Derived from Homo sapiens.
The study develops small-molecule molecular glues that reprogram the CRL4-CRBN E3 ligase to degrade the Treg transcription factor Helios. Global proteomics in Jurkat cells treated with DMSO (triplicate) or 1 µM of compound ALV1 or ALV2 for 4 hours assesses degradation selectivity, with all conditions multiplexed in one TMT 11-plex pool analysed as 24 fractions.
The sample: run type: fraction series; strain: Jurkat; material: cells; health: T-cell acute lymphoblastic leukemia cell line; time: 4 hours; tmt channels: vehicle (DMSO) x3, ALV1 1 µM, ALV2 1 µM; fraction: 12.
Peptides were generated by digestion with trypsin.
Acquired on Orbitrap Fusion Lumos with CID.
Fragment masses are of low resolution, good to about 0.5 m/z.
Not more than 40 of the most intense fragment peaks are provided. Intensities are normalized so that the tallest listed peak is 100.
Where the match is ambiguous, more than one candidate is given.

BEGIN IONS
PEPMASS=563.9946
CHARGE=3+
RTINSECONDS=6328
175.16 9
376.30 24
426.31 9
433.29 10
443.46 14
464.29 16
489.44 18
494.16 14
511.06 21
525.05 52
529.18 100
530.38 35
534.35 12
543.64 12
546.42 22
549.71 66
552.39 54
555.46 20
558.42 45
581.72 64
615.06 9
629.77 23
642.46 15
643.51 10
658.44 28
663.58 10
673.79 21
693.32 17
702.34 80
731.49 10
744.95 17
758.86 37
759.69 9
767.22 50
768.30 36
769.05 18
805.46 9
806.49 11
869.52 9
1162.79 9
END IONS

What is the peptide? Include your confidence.
1. [TMT6plex]-GRPITMYIPSGIR, 99%

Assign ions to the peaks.
y1 = 175.16 | b2-NH3 = 426.31 | b6 2+ or b2 = 443.46 | b7 2+ = 525.05 | y5 = 529.18 | precursor-H2O 3+ = 558.42 | b8 2+ = 581.72 | b9 2+ = 629.77 | y6 = 642.46 | b10 2+ = 673.79 | y12 2+ or b11 2+ = 702.34 | b12 2+ = 758.86 | y7 = 805.46

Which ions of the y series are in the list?
y1, y5, y6 and y7.